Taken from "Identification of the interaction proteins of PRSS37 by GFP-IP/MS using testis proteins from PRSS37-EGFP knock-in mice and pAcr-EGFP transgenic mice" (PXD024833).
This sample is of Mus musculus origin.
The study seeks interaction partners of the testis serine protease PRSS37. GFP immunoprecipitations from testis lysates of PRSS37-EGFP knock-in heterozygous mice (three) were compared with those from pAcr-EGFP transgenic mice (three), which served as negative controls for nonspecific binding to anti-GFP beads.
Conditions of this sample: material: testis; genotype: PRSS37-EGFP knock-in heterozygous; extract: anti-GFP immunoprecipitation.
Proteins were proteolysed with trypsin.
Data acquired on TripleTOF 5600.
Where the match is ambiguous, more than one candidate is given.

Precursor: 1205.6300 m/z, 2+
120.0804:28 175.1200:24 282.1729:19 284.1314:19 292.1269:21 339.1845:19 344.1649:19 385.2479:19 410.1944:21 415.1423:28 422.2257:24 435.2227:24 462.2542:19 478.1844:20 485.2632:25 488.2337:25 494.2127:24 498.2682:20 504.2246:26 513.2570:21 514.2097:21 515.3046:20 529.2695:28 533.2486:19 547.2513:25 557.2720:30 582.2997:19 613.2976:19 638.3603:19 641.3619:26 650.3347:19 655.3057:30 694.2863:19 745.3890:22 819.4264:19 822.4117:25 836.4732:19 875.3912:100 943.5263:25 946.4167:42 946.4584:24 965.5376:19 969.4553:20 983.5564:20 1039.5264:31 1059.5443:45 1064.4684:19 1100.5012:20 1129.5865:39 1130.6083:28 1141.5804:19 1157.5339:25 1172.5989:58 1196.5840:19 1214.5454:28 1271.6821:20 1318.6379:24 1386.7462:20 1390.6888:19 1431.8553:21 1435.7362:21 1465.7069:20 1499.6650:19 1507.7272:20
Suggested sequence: ADTNLGNILLNVLIAPNMPC[Carbamidomethyl]TR (prob. 90%)
Modifications: carbamidomethylation on C20
Elemental formula: C103H176N30O32S2
Theoretical neutral mass: 2409.2508 Da
Bonds covered: 6 of 21
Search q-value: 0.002
Protein match: Nuclear pore complex protein Nup50 (Nup50, Q9JIH2)
Residues: 395-416
Protein's organism: Mus musculus
Observed mass: 2409.245 Da
Peak labels:
875.3912 y7
1172.5989 y10
946.4167 y8
175.1200 y1
1271.6821 y11
533.2486 y4